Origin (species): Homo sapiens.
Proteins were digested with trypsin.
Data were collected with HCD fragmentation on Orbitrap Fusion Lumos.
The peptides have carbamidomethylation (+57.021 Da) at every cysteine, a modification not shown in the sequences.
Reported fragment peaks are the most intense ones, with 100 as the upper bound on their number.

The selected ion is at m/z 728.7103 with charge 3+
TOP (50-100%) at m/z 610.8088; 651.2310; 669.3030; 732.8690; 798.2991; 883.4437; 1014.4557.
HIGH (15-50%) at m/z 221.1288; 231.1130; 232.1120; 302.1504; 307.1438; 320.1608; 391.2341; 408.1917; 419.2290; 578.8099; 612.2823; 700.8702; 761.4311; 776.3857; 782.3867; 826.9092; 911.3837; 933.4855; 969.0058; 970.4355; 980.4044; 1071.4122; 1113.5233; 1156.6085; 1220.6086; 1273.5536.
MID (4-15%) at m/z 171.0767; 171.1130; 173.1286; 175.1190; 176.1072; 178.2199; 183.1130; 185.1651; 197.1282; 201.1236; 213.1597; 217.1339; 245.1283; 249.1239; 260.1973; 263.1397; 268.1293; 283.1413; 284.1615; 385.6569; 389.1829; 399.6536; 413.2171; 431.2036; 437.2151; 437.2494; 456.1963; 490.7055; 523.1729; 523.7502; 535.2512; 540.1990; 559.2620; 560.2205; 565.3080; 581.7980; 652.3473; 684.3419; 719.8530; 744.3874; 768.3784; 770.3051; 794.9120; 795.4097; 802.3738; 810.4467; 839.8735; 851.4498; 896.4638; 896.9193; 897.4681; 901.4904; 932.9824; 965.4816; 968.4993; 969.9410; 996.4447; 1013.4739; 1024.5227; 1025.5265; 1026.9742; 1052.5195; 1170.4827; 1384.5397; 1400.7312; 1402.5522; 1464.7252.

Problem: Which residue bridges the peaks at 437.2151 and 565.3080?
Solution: Peak-to-peak difference 128.0929; matches lysine (K), residue mass 128.0950.

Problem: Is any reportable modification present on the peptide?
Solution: Yes. What should be reported: oxidation on M14.

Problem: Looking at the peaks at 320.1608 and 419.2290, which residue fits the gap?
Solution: The residue matching the gap of 99.0682 is valine (V), residue mass 99.0684.

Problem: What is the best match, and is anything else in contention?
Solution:
1. FTAVLTSPFPASGM[+15.9949]PVKFDR 99%

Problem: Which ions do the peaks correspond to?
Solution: y1 175.1190, a2 221.1288, b2-H2O 231.1130, b2 249.1239, b3-H2O 302.1504, b3 320.1608, a4 391.2341, int. PFPA 413.2171, b4 419.2290, y3 437.2151, y4 565.3080, y11-CH4SO^2+ 578.8099, y11^2+ 610.8088, y12-CH4SO^2+ 652.3473, y12^2+ 684.3419, y13-CH4SO^2+ 700.8702, y13^2+ 732.8690, y14-CH4SO^2+ 744.3874, y6 761.4311, y14^2+ 776.3857, y15-CH4SO^2+ 794.9120, y15-CH4SO^2+ isotope 795.4097, y15^2+ 826.9092, y16-CH4SO^2+ 851.4498, y16^2+ 883.4437, y8-CH4SO 901.4904, y17^2+ 932.9824, y17^2+ isotope 933.4855, y8 965.4816, y18^2+ 968.4993, y18^2+ isotope 969.0058, y9 1052.5195, y11-CH4SO 1156.6085, y11 1220.6086, y13-CH4SO 1400.7312, y13 1464.7252

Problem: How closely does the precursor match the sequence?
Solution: Computed m/z 728.7101, giving +0.3 ppm error.

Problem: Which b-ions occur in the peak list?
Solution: b2, b3 and b4.

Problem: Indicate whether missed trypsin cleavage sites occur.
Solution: Number missed: 1, directly after K17.

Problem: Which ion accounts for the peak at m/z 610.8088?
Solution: What appears at m/z 610.8088 is y11^2+, namely the last 11 residues (PASGMPVKFDR), charge 2+.